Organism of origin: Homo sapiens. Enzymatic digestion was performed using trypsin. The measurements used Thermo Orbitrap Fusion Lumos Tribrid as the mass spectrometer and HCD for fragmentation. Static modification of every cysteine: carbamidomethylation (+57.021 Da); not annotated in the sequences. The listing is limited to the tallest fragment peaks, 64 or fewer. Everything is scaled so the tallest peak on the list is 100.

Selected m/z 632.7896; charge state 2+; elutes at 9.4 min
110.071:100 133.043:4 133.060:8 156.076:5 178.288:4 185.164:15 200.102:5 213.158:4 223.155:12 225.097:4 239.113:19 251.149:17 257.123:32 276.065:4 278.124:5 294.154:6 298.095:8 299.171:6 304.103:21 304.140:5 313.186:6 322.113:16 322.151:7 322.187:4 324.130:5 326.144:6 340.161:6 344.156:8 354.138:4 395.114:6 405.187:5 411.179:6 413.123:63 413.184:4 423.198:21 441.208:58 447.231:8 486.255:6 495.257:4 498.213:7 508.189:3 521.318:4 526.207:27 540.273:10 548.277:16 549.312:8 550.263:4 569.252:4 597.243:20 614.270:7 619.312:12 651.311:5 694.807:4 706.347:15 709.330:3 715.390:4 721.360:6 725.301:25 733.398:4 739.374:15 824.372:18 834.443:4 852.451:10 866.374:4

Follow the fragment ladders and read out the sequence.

The neutral mass is 1263.565 Da for the 2+ precursor at m/z 632.7896.

Reading from the C-terminal end, the y series starts at water plus a proton (19.018):
y2 257.123: +238.105 = a gap consistent with H + T
y3 344.156: +87.033 = S
y4 441.208: +97.052 = P
y5 540.273: +99.065 = V
y7 739.374: +199.101 = a gap consistent with A + Q
y8 852.451: +113.077 = L/I
From the last y ion to the intact peptide (MH+): 412.12 = residues left unassigned

From a start of one proton (1.007), the b ions read from the N-terminal end:
b2 276.065: +275.058 = a gap consistent with C(+57.02) + D
b3 413.123: +137.058 = H
b4 526.207: +113.084 = L/I
b5 597.243: +71.036 = A
b6 725.301: +128.058 = Q
b7 824.372: +99.071 = V

From these steps alone: <gap 275.058>HLAQVPS<gap 238.105>. L is written for L/I.

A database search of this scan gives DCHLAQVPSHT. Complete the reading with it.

DC(+57.02) accounts for the 275.058 gap (calc. 275.058).
HT accounts for the 238.105 gap (calc. 238.107).
Calculated mass 1263.567 Da; observed 1263.565 Da.

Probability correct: 0.99
Fragment matches:
- 110.07: immonium H
- 133.04: immonium C(cam)
- 200.10: int. AQ
- 223.16: int. HL-CO
- 225.10: int. SH
- 239.11: y2-H2O
- 251.15: int. HL
- 257.12: y2
- 276.07: b2
- 298.10: int. CH
- 299.17: int. AQV
- 304.14: int. PSH-H2O
- 313.19: int. LAQ
- 322.15: int. PSH
- 322.19: int. HLA
- 326.14: y3-H2O
- 344.16: y3
- 395.11: b3-H2O
- 411.18: int. CHL
- 413.12: b3
- 423.20: y4-H2O
- 441.21: y4
- 486.26: y9-H2O^2+
- 495.26: y9^2+
- 498.21: a4
- 526.21: b4
- 540.27: y5
- 569.25: a5
- 597.24: b5
- 651.31: y6-NH3
- 721.36: y7-H2O
- 725.30: b6
- 739.37: y7
- 824.37: b7
- 834.44: y8-H2O
- 852.45: y8